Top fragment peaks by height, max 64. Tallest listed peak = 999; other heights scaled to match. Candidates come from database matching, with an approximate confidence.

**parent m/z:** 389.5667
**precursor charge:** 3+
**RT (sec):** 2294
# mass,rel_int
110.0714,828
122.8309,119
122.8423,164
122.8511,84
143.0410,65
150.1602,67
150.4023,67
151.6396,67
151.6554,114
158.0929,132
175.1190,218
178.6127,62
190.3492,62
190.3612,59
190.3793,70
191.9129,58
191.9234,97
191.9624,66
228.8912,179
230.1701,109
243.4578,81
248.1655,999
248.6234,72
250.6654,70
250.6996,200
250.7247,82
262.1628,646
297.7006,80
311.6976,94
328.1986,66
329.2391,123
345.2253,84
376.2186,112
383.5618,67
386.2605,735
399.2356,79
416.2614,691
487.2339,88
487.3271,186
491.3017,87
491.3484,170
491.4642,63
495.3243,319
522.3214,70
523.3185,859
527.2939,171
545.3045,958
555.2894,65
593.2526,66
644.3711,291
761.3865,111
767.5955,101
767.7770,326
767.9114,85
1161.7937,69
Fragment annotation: 545.3045 y_5, 523.3185 b_3, 110.0714 imm H, 386.2605 b_2, 416.2614 y_4, 262.1628 b_3^2, 495.3243 a_3, 644.3711 y_6, 175.1190 y_1, 527.2939 y_5-H2O, 158.0929 y_1-NH3, 329.2391 b_1, 376.2186 b_5^2, 230.1701 cleaved tag, 311.6976 b_4^2, 345.2253 y_3, 399.2356 y_4-NH3, 383.5618 precursor-H2O^3, 328.1986 y_3-NH3
What it could be:
1. [+229.1629]-VGHVEAGLR	99%
PTMs: a TMT 6/10/11-plex tag on the N-terminus
Monoisotopic mass: 1165.6770 Da
Matched intensity: 60%
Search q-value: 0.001
Source protein: UDP-N-acetylglucosamine 2-epimerase (non-hydrolyzing) (CYJ91_08835, A0AAP8J1K7)
Residues: 117-125
Protein's organism: Lacticaseibacillus rhamnosus
Measured neutral mass: 1165.678 Da

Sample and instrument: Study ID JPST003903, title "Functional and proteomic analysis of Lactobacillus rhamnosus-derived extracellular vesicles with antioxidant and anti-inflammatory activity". The sample was taken from Lacticaseibacillus rhamnosus. Experimental condition: strain: BS-Pro-8 (KCTC 15876BP); material: bacterial vesicles (extracellular vesicles and cell-derived vesicles, pooled); method: TMT 6-plex, nano-LC C18, Orbitrap Exploris 480; tmt channels: extracellular vesicles and cell-derived vesicles. The peptides result from digestion with trypsin. The fragmentation method was HCD.